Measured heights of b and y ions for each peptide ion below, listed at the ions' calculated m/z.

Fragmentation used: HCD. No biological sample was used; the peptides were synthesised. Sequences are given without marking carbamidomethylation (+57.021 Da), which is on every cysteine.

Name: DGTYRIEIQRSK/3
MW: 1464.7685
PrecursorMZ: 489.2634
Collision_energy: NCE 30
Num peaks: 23
147.113 2 y1
173.056 18 b2
234.145 2 y2
259.656 4 y4(2+)
274.103 8 b3
297.138 4 b5(2+)
316.198 18 y5(2+)
390.246 7 y3
418.201 3 b7(2+)
437.261 2 y7(2+)
515.312 18 y8(2+)
518.305 39 y4
593.268 9 b5
596.844 100 y9(2+)
616.823 4 b10(2+)
631.389 31 y5
647.367 84 y10(2+)
660.339 8 b11(2+)
675.878 43 y11(2+)
706.352 6 b6
760.431 11 y6
835.394 15 b7
873.515 3 y7

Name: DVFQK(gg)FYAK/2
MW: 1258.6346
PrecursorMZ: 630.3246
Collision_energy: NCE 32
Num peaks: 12
147.113 39 y1
215.103 50 b2
218.150 39 y2
362.171 12 b3
381.213 31 y3
449.743 8 y6(2+)
523.277 49 y7(2+)
528.282 56 y4
732.367 5 b5
770.420 99 y5
898.478 58 y6
1045.547 100 y7

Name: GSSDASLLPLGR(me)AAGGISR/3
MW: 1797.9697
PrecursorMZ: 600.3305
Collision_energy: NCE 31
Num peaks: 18
145.061 6 b2
175.119 2 y1
347.120 4 b4
418.157 4 b5
429.749 3 y9(2+)
486.291 1 y10(2+)
489.278 1 y5
505.189 2 b6
534.817 96 y11(2+)
560.315 1 y6
591.359 67 y12(2+)
618.273 2 b7
631.352 2 y7
647.901 51 y13(2+)
691.417 100 y14(2+)
726.936 46 y15(2+)
784.449 24 y16(2+)
827.965 15 y17(2+)

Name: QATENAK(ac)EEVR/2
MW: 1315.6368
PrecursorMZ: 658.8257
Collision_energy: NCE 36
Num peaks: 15
175.119 61 y1
200.103 28 b2
274.187 74 y2
301.151 7 b3
351.693 4 y5(2+)
387.211 2 y6(2+)
403.230 37 y3
430.193 2 b4
532.273 65 y4
702.378 78 y5
773.415 78 y6
887.458 100 y7
1016.501 51 y8
1117.548 98 y9
1188.585 21 y10

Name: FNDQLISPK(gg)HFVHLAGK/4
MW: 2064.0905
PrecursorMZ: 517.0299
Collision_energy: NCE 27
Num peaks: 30
147.113 5 y1
204.134 5 y2
262.119 12 b2
263.161 3 y5(2+)
275.171 6 y3
377.146 7 b3
386.229 3 y7(2+)
388.255 4 y4
416.572 22 y10(3+)
445.582 27 y11(3+)
454.759 5 y8(2+)
483.277 9 y12(3+)
505.204 12 b4
520.972 4 y13(3+)
525.314 5 y5
563.658 1 y14(3+)
575.828 10 y9(2+)
602.000 10 y15(3+)
618.288 20 b5
624.354 63 y10(2+)
640.015 11 y16(3+)
640.336 11 b16(3+)
667.870 100 y11(2+)
724.412 44 y12(2+)
731.372 3 b6
771.451 4 y7
780.954 29 y13(2+)
844.983 3 y14(2+)
902.497 2 y15(2+)
908.510 5 y8